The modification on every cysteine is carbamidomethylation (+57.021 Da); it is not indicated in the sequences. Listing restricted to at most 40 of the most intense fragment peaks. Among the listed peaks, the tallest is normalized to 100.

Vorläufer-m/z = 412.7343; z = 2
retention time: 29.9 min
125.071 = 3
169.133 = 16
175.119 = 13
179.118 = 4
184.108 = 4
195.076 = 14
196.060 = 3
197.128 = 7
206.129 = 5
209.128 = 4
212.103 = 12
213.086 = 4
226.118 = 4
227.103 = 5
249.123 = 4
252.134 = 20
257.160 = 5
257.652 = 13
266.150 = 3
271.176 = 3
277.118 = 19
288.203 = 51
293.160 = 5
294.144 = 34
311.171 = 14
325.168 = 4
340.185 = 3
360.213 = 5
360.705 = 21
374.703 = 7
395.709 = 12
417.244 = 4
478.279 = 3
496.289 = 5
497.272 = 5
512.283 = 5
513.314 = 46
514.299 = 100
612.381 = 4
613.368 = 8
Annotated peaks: y4 = 514.30, y2 = 288.20, b3-NH3 = 294.14, internal-PV-CO = 169.13, b2-NH3 = 195.08, b3 = 311.17, y1 = 175.12, y4++ = 257.65, b2 = 212.10, y5 = 613.37, internal-PV = 197.13, internal-PQ[+0.9840] = 227.10, y4-NH3 = 497.27, b3-H2O = 293.16, y4-H2O = 496.29, y3 = 417.24, a2 = 184.11, y2-NH3 = 271.18, internal-PQ[+0.9840]L = 340.19
Peptide: NPVPQ[+0.9840]LR (0.99)
Modified residues: deamidation on Q5
Elemental formula: C36H61N11O11
Monoisotopic mass: 823.4552 Da
Intensity explained: 63%
Protein: DNA-directed RNA polymerase II subunit GRINL1A (POLR2M, P0CAP2)
Residues: 241-247
Measured neutral mass: 823.454 Da
Order not fixed by the main ion series: N1-P2

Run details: The sample analysed here came from Homo sapiens. The peptides result from digestion with trypsin. How were the ions fragmented? By HCD.